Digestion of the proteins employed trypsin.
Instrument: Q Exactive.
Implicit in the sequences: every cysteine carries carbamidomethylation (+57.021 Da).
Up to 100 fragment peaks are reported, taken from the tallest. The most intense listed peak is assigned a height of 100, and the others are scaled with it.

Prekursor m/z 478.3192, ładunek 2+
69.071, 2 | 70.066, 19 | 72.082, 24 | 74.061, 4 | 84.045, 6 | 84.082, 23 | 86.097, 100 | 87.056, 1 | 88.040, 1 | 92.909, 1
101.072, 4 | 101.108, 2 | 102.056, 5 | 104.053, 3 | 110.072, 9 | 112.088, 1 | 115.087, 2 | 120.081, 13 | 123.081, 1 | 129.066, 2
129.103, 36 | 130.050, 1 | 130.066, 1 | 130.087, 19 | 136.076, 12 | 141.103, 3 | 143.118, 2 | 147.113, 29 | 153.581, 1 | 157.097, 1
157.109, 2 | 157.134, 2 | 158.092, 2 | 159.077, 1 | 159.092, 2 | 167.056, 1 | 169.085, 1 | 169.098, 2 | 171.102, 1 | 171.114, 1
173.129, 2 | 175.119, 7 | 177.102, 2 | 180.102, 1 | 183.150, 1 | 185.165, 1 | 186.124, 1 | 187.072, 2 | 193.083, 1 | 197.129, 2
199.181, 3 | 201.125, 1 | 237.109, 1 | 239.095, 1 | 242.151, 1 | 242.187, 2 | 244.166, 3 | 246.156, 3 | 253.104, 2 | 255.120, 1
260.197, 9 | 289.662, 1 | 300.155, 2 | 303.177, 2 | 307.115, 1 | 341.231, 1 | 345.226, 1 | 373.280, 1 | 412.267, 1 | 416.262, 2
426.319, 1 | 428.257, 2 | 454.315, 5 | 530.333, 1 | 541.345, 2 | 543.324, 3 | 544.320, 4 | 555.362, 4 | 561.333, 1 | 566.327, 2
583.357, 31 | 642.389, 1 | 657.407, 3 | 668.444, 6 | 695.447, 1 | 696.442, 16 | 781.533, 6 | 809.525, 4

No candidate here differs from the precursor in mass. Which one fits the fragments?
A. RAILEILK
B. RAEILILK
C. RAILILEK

Answer: A (RAILEILK). Count the b and y ions that match: 8 for A, 6 for B and 4 for C.

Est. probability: 95%
Assigned peaks: immonium E-H2O 84.045, immonium K-NH3 84.082, immonium L/I 86.097, immonium K 101.108, immonium E 102.056, immonium R-NH3 112.088, y1-H2O 129.103, y1-NH3 130.087, y1 147.113, y2-H2O 242.187, y2 260.197, b3 341.231, y3 373.280, a4 426.319, b4 454.315, a5 555.362, b5-NH3 566.327, b5 583.357, a6 668.444, b6 696.442, a7 781.533, b7 809.525